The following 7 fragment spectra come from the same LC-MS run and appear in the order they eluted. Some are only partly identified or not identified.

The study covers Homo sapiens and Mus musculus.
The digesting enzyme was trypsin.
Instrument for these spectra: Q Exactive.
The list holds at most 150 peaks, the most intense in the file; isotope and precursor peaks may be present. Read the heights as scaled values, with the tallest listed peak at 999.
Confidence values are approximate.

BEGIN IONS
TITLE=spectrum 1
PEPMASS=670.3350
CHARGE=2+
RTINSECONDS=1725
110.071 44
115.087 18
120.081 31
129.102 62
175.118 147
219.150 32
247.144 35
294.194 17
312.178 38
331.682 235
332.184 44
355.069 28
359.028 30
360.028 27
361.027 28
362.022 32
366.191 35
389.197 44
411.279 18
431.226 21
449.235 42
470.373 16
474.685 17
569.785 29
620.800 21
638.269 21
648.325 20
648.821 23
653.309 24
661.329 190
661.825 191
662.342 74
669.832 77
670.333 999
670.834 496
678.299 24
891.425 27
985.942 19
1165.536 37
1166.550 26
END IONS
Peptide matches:
1) VFTTNN[Deamidated]GRHHR	98%
Modifications: deamidation on N6 | Residues whose order the peaks leave open: G7-R8
What each peak is: 175.118 is y1+ +R; 312.178 is y2+ +H; 331.682 is y5++ +GRH; 389.197 is y6++ +N[Deamidated]; 620.800 is y10++; 247.144 is b2+ +VF; 449.235 is b4+ +TT; 678.299 is b6+ +NN[Deamidated]; 891.425 is b8+ +GR; 1165.536 is b10+ +HH; 431.226 is b4-H2O+; 219.150 is a2+; 661.329 is parent-H2O++; 661.825 is parent-NH3++; 670.333 is parent++; 110.071 is imm(H); 120.081 is imm(F); 332.184 is y5++ isotope; 670.834 is parent++ isotope

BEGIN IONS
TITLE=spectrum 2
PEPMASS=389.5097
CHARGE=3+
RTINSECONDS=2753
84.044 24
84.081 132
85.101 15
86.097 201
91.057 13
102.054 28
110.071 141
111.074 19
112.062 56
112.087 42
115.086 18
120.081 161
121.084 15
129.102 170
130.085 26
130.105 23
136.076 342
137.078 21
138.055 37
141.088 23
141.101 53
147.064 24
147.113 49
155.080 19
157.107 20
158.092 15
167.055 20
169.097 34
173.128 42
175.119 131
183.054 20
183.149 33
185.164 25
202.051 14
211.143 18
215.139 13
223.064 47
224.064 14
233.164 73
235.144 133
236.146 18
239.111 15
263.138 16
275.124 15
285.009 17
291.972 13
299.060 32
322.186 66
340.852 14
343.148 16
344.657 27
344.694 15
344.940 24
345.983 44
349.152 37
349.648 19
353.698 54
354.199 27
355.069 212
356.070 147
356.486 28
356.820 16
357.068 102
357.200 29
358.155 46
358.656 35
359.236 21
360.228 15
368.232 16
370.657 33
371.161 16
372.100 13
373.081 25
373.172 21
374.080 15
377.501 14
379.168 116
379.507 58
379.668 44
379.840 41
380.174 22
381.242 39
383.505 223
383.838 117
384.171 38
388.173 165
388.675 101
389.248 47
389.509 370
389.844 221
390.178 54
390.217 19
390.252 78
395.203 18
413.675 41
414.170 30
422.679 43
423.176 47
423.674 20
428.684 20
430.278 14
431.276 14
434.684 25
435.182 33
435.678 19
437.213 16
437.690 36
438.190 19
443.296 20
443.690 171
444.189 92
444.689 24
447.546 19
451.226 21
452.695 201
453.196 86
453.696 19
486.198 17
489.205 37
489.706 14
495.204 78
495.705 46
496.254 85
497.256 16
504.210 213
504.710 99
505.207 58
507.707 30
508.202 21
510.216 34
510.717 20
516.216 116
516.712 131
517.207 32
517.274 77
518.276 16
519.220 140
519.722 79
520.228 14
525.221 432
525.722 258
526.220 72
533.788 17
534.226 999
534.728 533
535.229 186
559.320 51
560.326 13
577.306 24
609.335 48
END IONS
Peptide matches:
1) VYESKAEFR and a calcium ion in place of two protons (+37.947 Da), position not fixed by the fragments	85%
What each peak is: 175.119 is y1+ +R; 322.186 is y2+ +F; 451.226 is y3+ +E; 452.695 is y7++; 534.226 is y8++ +Y; 356.486 is y8+++; 263.138 is b2+ +VY; 423.176 is b7++; 157.107 is y1-H2O+; 158.092 is y1-NH3+; 443.690 is y7-H2O++; 525.221 is y8-H2O++; 349.648 is b6-H2O++; 414.170 is b7-H2O++; 235.144 is a2+; 383.505 is parent-H2O+++; 389.509 is parent+++; 84.044 is imm(E-H2O); 84.081 is imm(K-NH3); 102.054 is imm(E); 112.087 is imm(R-NH3); 120.081 is imm(F); 136.076 is imm(Y); 121.084 is imm(F) isotope; 137.078 is imm(Y) isotope; 236.146 is a2+ isotope; 356.820 is y8+++ isotope; 383.838 is parent-H2O+++ isotope; 384.171 is parent-H2O+++ 2nd isotope; 389.844 is parent+++ isotope; 390.178 is parent+++ 2nd isotope; 423.674 is b7++ isotope; 444.189 is y7-H2O++ isotope; 444.689 is y7-H2O++ 2nd isotope; 453.196 is y7++ isotope; 453.696 is y7++ 2nd isotope; 525.722 is y8-H2O++ isotope; 526.220 is y8-H2O++ 2nd isotope; 534.728 is y8++ isotope; 535.229 is y8++ 2nd isotope

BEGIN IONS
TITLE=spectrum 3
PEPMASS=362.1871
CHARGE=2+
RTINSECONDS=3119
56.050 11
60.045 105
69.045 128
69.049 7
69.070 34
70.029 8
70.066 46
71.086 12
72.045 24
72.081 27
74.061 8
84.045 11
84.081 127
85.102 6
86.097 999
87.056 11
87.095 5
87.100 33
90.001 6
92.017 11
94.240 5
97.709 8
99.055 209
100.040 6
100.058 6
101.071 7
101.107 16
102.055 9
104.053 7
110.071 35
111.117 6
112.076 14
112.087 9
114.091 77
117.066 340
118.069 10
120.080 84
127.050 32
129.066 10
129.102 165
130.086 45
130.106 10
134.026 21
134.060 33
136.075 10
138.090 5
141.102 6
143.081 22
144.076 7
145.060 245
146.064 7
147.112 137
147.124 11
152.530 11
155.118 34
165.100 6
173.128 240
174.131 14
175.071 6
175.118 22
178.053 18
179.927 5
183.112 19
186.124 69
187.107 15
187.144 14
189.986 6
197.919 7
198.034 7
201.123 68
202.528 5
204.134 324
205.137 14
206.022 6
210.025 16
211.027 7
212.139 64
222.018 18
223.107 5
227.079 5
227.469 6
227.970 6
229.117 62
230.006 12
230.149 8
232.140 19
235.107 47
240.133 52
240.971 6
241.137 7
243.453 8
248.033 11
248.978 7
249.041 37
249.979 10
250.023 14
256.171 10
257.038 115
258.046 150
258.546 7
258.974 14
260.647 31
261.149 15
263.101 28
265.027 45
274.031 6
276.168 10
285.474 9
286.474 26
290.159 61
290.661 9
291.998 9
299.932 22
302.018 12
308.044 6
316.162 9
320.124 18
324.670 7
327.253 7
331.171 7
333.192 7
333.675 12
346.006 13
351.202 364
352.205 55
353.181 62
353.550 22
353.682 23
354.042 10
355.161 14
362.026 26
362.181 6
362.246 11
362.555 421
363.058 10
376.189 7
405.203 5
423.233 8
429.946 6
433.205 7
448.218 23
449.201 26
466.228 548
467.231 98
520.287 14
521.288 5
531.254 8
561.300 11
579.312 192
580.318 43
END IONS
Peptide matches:
1) GSIDFGK	99%
Modifications: none | Termini: one end was not made by the enzyme | Residues whose order the peaks leave open: none
What each peak is: 147.112 is y1+ +K; 204.134 is y2+ +G; 351.202 is y3+ +F; 466.228 is y4+ +D; 579.312 is y5+ +I; 290.159 is y5++; 333.675 is y6++ +S; 145.060 is b2+ +GS; 129.102 is y1-H2O+; 130.086 is y1-NH3+; 186.124 is y2-H2O+; 187.107 is y2-NH3+; 333.192 is y3-H2O+; 448.218 is y4-H2O+; 449.201 is y4-NH3+; 561.300 is y5-H2O+; 324.670 is y6-H2O++; 127.050 is b2-H2O+; 240.133 is b3-H2O+; 355.161 is b4-H2O+; 117.066 is a2+; 230.149 is a3+; 353.181 is parent-H2O++; 173.128 is int SI-CO; 183.112 is int SI-H2O; 201.123 is int SI; 229.117 is int ID; 235.107 is int DF-CO; 263.101 is int DF; 320.124 is int DFG; 376.189 is int IDF; 433.205 is int IDFG; 60.045 is imm(S); 84.081 is imm(K-NH3); 86.097 is imm(L/I); 101.107 is imm(K); 120.080 is imm(F); 87.100 is imm(L/I) isotope; 118.069 is a2+ isotope; 130.106 is y1-H2O+ isotope; 146.064 is b2+ isotope; 174.131 is int SI-CO isotope; 205.137 is y2+ isotope; 241.137 is b3-H2O+ isotope; 290.661 is y5++ isotope; 352.205 is y3+ isotope; 353.682 is parent-H2O++ isotope; 467.231 is y4+ isotope; 580.318 is y5+ isotope

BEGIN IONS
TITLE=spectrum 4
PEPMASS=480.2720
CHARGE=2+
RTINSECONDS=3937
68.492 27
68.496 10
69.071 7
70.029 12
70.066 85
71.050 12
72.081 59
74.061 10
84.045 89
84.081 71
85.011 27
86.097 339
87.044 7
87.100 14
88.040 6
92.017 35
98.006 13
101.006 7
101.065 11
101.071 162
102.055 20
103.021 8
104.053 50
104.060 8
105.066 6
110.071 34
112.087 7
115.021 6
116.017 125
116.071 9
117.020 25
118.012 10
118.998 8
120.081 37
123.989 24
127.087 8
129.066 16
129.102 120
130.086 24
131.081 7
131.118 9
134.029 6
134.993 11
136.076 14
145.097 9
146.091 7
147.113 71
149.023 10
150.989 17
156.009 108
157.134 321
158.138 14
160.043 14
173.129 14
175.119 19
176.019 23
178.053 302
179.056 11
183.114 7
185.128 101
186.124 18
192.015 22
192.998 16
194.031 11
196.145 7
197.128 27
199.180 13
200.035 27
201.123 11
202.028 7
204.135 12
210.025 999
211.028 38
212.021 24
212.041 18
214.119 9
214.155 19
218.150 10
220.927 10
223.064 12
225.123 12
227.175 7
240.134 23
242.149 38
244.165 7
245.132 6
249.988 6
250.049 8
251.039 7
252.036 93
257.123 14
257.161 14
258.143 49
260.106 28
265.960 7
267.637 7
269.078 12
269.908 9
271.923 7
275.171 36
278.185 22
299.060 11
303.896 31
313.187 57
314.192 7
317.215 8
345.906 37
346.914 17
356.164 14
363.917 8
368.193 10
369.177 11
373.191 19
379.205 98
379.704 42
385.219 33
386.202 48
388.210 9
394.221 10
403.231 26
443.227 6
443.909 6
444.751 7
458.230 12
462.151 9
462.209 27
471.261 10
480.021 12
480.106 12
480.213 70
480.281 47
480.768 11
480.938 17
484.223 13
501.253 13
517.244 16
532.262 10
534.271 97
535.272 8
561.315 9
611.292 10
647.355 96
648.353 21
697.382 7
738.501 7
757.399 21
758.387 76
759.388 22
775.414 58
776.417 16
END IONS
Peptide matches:
1) ALQLMQQK	99%
Modifications: none | Species: Mus musculus | Termini: one end was not made by the enzyme | Residues whose order the peaks leave open: none
What each peak is: 147.113 is y1+ +K; 275.171 is y2+ +Q; 403.231 is y3+ +Q; 534.271 is y4+ +M; 267.637 is y4++; 647.355 is y5+ +L; 775.414 is y6+ +Q; 388.210 is y6++; 444.751 is y7++ +L; 185.128 is b2+ +AL; 313.187 is b3+ +Q; 129.102 is y1-H2O+; 130.086 is y1-NH3+; 257.161 is y2-H2O+; 258.143 is y2-NH3+; 385.219 is y3-H2O+; 386.202 is y3-NH3+; 517.244 is y4-NH3+; 758.387 is y6-NH3+; 157.134 is a2+; 471.261 is parent-H2O++; 373.191 is int QLM; 501.253 is int QLMQ; 84.045 is imm(Q-NH3); 84.081 is imm(K-NH3); 86.097 is imm(L/I); 101.071 is imm(Q); 104.053 is imm(M); 87.100 is imm(L/I) isotope; 158.138 is a2+ isotope; 314.192 is b3+ isotope; 535.272 is y4+ isotope; 648.353 is y5+ isotope; 759.388 is y6-NH3+ isotope; 776.417 is y6+ isotope

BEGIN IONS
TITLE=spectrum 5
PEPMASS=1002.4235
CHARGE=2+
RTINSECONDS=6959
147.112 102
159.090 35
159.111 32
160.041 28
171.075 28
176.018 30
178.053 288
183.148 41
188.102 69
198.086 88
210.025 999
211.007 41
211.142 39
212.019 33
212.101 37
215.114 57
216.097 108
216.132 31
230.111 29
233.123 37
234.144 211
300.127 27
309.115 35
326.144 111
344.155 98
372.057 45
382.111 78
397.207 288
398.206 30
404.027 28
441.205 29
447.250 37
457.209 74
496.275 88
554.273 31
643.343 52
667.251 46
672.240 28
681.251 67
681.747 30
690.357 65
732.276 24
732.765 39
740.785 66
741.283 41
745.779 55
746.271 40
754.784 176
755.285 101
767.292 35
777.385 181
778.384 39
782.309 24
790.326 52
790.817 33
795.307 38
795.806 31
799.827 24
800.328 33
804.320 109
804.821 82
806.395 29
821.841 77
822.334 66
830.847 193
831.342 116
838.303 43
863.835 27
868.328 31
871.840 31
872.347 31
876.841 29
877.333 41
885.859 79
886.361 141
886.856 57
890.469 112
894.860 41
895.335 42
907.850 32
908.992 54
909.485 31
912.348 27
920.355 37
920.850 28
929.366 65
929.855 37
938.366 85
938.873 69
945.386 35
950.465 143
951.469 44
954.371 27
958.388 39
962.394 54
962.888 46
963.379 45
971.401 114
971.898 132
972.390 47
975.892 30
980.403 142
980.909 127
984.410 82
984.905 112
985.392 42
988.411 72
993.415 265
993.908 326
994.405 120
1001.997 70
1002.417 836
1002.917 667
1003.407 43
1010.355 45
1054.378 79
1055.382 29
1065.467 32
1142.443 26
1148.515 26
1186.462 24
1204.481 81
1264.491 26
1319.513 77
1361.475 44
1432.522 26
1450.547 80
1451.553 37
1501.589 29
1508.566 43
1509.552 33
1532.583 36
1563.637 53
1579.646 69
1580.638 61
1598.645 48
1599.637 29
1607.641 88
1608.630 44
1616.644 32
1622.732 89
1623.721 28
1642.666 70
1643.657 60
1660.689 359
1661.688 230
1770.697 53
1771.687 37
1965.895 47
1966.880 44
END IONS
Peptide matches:
1) NTQPIMDTDGSYFVYSK and a calcium ion in place of two protons (+37.947 Da), position not fixed by the fragments	90%
What each peak is: 147.112 is y1+ +K; 234.144 is y2+ +S; 397.207 is y3+ +Y; 496.275 is y4+ +V; 643.343 is y5+ +F; 806.395 is y6+ +Y; 950.465 is y8+ +GS; 1319.513 is y11+ +D[Cation:Ca]TD; 1450.547 is y12+ +M; 1563.637 is y13+ +I; 782.309 is y13++; 1660.689 is y14+ +P; 830.847 is y14++; 894.860 is y15++ +Q; 945.386 is y16++ +T; 216.097 is b2+ +NT; 344.155 is b3+ +Q; 441.205 is b4+ +P; 838.303 is b7+ +IMD[Cation:Ca]; 1054.378 is b9+ +TD; 1361.475 is b12+ +GSY; 1508.566 is b13+ +F; 1607.641 is b14+ +V; 1770.697 is b15+ +Y; 216.132 is y2-H2O+; 1148.515 is y10-H2O+; 1432.522 is y12-H2O+; 1642.666 is y14-H2O+; 821.841 is y14-H2O++; 885.859 is y15-H2O++; 886.361 is y15-NH3++; 198.086 is b2-H2O+; 326.144 is b3-H2O+; 188.102 is a2+; 1579.646 is a14+; 993.415 is parent-H2O++; 1002.417 is parent++; 398.206 is y3+ isotope; 831.342 is y14++ isotope; 886.856 is y15-NH3++ isotope; 951.469 is y8+ isotope; 993.908 is parent-H2O++ isotope; 994.405 is parent-H2O++ 2nd isotope; 1002.917 is parent++ isotope; 1055.382 is b9+ isotope; 1451.553 is y12+ isotope; 1580.638 is a14+ isotope; 1643.657 is y14-H2O+ isotope; 1661.688 is y14+ isotope; 1771.687 is b15+ isotope

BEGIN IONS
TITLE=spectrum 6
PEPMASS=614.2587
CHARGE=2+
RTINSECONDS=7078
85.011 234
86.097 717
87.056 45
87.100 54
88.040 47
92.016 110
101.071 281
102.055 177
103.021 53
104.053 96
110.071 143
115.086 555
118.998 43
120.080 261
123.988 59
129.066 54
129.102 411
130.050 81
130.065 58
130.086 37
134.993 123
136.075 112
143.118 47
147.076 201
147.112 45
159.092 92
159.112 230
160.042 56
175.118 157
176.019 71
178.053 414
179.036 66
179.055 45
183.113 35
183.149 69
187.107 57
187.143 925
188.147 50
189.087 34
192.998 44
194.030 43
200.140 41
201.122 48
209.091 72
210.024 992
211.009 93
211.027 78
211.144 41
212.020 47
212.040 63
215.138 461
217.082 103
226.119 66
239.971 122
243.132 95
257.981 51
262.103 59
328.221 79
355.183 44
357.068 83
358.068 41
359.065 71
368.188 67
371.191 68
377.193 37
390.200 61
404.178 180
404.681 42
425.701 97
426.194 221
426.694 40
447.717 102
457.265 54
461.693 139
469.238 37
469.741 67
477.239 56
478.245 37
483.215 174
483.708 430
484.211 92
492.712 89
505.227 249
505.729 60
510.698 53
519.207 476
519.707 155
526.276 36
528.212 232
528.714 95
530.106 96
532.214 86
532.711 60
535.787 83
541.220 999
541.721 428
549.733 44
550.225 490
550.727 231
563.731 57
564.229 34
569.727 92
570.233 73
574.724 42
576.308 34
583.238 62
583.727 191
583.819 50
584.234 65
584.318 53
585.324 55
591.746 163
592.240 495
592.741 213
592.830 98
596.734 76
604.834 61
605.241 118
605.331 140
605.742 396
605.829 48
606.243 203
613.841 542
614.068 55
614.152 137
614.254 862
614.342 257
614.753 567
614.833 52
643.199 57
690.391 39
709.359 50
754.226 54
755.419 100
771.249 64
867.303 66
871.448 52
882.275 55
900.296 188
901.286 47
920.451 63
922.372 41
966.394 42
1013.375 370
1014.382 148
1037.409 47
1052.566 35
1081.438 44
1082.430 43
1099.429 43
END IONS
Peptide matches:
1) TLLEQLDDDQ plus a calcium ion in place of two protons (+37.947 Da), site not determined	75%
What each peak is: 147.076 is y1+ +Q; 262.103 is y2+ +D; 530.106 is y4+ +D[Cation:Ca]D; 643.199 is y5+ +L; 771.249 is y6+ +Q; 900.296 is y7+ +E; 1013.375 is y8+ +L; 215.138 is b2+ +TL; 328.221 is b3+ +L; 457.265 is b4+ +E; 585.324 is b5+ +Q; 966.394 is b8+ +LD[Cation:Ca]D; 1081.438 is b9+ +D; 129.066 is y1-H2O+; 130.050 is y1-NH3+; 754.226 is y6-NH3+; 882.275 is y7-H2O+; 187.143 is a2+; 605.241 is parent-H2O++; 605.742 is parent-NH3++; 614.254 is parent++; 371.191 is int LEQ; 86.097 is imm(L/I); 88.040 is imm(D); 101.071 is imm(Q); 102.055 is imm(E); 87.100 is imm(L/I) isotope; 188.147 is a2+ isotope; 606.243 is parent-NH3++ isotope; 614.753 is parent++ isotope; 1014.382 is y8+ isotope

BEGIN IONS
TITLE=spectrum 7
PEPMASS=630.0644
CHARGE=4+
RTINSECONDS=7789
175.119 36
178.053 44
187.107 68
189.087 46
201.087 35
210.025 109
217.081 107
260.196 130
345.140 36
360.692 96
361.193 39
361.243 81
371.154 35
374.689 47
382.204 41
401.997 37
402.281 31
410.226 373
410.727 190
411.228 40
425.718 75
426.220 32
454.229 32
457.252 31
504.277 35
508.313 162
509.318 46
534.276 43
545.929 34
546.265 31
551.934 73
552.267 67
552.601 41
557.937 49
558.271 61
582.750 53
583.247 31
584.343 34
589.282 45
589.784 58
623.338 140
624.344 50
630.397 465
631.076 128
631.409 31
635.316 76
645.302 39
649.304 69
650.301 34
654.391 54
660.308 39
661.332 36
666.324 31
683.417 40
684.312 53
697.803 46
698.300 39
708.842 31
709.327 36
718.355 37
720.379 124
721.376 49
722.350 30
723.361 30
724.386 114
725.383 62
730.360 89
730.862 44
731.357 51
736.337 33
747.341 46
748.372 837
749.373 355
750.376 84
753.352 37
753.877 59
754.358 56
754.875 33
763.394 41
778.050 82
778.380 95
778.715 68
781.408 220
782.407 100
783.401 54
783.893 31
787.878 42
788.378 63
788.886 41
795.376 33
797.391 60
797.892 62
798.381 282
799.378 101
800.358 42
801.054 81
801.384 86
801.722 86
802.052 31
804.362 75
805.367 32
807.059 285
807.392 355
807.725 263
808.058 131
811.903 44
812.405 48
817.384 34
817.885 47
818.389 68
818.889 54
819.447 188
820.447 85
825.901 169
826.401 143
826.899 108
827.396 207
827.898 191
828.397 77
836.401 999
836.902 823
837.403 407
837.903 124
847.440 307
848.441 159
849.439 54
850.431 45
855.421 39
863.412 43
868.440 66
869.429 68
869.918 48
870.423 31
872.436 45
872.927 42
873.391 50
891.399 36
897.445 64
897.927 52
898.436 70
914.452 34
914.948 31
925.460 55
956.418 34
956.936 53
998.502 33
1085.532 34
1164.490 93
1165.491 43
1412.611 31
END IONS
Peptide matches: no peptide assigned